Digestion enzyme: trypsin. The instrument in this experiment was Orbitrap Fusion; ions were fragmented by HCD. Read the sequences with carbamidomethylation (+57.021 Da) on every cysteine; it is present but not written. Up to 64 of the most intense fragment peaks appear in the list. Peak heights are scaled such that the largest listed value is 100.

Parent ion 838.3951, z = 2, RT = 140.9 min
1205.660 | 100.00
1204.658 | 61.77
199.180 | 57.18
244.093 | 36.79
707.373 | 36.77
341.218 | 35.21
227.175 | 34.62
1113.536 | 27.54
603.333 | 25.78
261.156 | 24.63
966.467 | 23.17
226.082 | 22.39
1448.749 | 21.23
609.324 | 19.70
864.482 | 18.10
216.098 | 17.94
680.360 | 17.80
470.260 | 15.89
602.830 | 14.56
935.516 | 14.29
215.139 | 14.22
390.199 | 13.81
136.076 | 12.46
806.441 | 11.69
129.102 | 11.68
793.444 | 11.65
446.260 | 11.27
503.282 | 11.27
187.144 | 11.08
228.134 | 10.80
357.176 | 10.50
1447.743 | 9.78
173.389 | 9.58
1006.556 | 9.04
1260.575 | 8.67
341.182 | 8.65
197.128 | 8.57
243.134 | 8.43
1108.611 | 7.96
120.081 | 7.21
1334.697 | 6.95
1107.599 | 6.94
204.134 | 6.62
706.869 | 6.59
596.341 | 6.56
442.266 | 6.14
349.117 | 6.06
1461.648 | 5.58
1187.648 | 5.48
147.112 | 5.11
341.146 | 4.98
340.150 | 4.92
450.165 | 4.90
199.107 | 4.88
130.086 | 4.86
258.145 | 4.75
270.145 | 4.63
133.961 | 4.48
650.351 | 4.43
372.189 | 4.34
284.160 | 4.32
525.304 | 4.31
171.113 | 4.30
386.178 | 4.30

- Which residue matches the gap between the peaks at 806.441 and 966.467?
  Spacing 160.026 -> cysteine (C) with carbamidomethylation, residue mass 160.031.

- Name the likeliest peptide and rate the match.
  ITSNM(+15.99)FCVGFLEGGK
How sure: fairly confident, 90%
Competing matches: ITNSM(+15.99)FCVGFLEGGK [doubtful, 10%]

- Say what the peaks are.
  120.081	imm(F)
129.102	y1-H2O
130.086	y1-NH3
147.112	y1
187.144	a2
197.128	b2-H2O
204.134	y2
215.139	b2
226.082	EGG-H2O internal
244.093	EGG internal
261.156	y3
284.160	b3-H2O
349.117	SNM(+15.99) internal
357.176	LEGG internal
372.189	y4-H2O
390.199	y4
450.165	TSNM(+15.99) internal
503.282	y5
650.351	y6
707.373	y7
806.441	y8
966.467	y9
1113.536	y10
1260.575	y11
1461.648	y13

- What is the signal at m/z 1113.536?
  Identity of m/z 1113.536: y10 - the last 10 residues (FCVGFLEGGK), charge 1+.

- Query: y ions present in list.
  y1, y2, y3, y4, y5, y6, y7, y8, y9, y10, y11 and y13.

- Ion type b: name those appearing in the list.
  b2.

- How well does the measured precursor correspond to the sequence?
  The m/z calculates to 838.3946, so the error is +0.6 ppm.